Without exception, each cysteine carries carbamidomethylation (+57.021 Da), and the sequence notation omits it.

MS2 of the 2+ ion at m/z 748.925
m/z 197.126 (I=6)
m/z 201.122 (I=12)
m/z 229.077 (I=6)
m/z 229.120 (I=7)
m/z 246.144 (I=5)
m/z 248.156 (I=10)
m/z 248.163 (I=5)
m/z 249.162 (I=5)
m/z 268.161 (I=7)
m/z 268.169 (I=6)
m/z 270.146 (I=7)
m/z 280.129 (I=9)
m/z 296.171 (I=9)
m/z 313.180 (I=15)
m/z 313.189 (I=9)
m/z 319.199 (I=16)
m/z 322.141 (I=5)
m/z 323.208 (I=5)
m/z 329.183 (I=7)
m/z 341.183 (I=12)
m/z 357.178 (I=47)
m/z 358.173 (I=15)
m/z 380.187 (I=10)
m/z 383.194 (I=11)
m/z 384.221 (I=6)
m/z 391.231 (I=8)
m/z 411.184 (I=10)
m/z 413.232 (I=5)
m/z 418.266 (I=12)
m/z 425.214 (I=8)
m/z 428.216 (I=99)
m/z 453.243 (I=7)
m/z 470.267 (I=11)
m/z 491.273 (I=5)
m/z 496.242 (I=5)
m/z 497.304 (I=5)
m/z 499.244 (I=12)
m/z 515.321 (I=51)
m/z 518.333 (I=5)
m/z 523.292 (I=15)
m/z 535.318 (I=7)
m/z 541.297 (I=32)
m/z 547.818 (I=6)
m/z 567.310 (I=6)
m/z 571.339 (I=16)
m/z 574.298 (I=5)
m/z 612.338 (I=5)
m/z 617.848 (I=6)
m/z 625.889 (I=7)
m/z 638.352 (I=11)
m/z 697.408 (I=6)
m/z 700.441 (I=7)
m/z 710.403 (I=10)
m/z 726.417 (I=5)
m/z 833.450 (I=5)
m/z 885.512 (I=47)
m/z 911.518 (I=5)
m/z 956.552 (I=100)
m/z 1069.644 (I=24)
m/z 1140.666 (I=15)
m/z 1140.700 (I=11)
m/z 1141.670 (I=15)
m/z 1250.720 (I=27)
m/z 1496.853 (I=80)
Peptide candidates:
  ENIARLLKGEEPK	0.40
  ENIALRLKGEEPK	0.30
Precursor neutral mass: 1495.835 Da
Fragment ions (first sequence):
m/z 197.126 (I=6) (n/a)
m/z 201.122 (I=12) (n/a)
m/z 229.077 (I=6) (n/a)
m/z 229.120 (I=7) (n/a)
m/z 246.144 (I=5) (n/a)
m/z 248.156 (I=10) (n/a)
m/z 248.163 (I=5) (n/a)
m/z 249.162 (I=5) (n/a)
m/z 268.161 (I=7) (n/a)
m/z 268.169 (I=6) (n/a)
m/z 270.146 (I=7) (n/a)
m/z 280.129 (I=9) (n/a)
m/z 296.171 (I=9) (n/a)
m/z 313.180 (I=15) (n/a)
m/z 313.189 (I=9) (n/a)
m/z 319.199 (I=16) (n/a)
m/z 322.141 (I=5) (n/a)
m/z 323.208 (I=5) (n/a)
m/z 329.183 (I=7) (a3)
m/z 341.183 (I=12) (n/a)
m/z 357.178 (I=47) (b3)
m/z 358.173 (I=15) (n/a)
m/z 380.187 (I=10) (n/a)
m/z 383.194 (I=11) (n/a)
m/z 384.221 (I=6) (n/a)
m/z 391.231 (I=8) (n/a)
m/z 411.184 (I=10) (b4-NH3)
m/z 413.232 (I=5) (n/a)
m/z 418.266 (I=12) (n/a)
m/z 425.214 (I=8) (n/a)
m/z 428.216 (I=99) (b4)
m/z 453.243 (I=7) (n/a)
m/z 470.267 (I=11) (n/a)
m/z 491.273 (I=5) (n/a)
m/z 496.242 (I=5) (n/a)
m/z 497.304 (I=5) (n/a)
m/z 499.244 (I=12) (n/a)
m/z 515.321 (I=51) (n/a)
m/z 518.333 (I=5) (n/a)
m/z 523.292 (I=15) (n/a)
m/z 535.318 (I=7) (y9++)
m/z 541.297 (I=32) (n/a)
m/z 547.818 (I=6) (n/a)
m/z 567.310 (I=6) (n/a)
m/z 571.339 (I=16) (n/a)
m/z 574.298 (I=5) (n/a)
m/z 612.338 (I=5) (n/a)
m/z 617.848 (I=6) (n/a)
m/z 625.889 (I=7) (n/a)
m/z 638.352 (I=11) (n/a)
m/z 697.408 (I=6) (b6)
m/z 700.441 (I=7) (n/a)
m/z 710.403 (I=10) (n/a)
m/z 726.417 (I=5) (n/a)
m/z 833.450 (I=5) (n/a)
m/z 885.512 (I=47) (n/a)
m/z 911.518 (I=5) (n/a)
m/z 956.552 (I=100) (n/a)
m/z 1069.644 (I=24) (y9)
m/z 1140.666 (I=15) (y10)
m/z 1140.700 (I=11) (n/a)
m/z 1141.670 (I=15) (y10 isotope)
m/z 1250.720 (I=27) (n/a)
m/z 1496.853 (I=80) (parent)

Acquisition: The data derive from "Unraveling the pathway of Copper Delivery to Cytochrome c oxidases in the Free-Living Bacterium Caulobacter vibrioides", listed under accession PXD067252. Source organism: Caulobacter vibrioides NA1000. Recorded for this sample: strain: NA1000; material: whole cells. Digestion: trypsin. Recorded on timsTOF Pro.